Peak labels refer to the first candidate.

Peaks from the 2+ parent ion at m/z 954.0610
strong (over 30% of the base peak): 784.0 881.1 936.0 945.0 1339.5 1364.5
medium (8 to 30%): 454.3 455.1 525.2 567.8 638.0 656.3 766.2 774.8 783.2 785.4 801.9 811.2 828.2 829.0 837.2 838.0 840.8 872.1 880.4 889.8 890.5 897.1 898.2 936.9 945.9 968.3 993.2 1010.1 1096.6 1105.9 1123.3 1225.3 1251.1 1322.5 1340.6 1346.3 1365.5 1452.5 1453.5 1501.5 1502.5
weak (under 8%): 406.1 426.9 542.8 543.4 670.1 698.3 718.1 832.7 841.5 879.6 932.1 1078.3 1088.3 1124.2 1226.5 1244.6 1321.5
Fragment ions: 406.1 y4 | 426.9 a4 | 455.1 b4 | 542.8 y5 | 638.0 y6-H2O | 656.3 y6 | 670.1 y12++ | 766.2 y7-H2O | 783.2 a7 or y14++ | 784.0 y7 | 811.2 b7 | 837.2 b15++ | 840.8 y15++ | 881.1 b16++ | 897.1 y8 | 898.2 y8 isotope | 945.0 precursor-H2O++ | 968.3 y9 | 993.2 b9-NH3 | 1010.1 b9 | 1078.3 y10-H2O | 1123.3 b10 | 1124.2 b10 isotope | 1225.3 y11 | 1321.5 y12-H2O | 1339.5 y12 | 1340.6 y12 isotope | 1364.5 b12 | 1365.5 b12 isotope | 1452.5 y13 | 1453.5 y13 isotope | 1501.5 b13 | 1502.5 b13 isotope
Putative peptide: ILDLINEQALKIHTASK
Reliability: confident, 99%
Modifications: none | Molecular formula: C85H147N23O26 | Mass error: +9.8 ppm | Bond coverage: 13 of 16 | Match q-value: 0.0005 | Source protein: DEAD-box ATP-dependent RNA helicase CshB (cshB, A0A2T5ILC8) | Measured neutral mass: 1906.107 Da

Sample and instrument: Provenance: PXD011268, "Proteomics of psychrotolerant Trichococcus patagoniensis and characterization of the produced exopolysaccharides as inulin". Species sampled: Trichococcus patagoniensis. Protein cleavage by trypsin. The fragmentation method was CID, and the measurements were made on LTQ Orbitrap. Fragment m/z values are accurate only to about 0.5.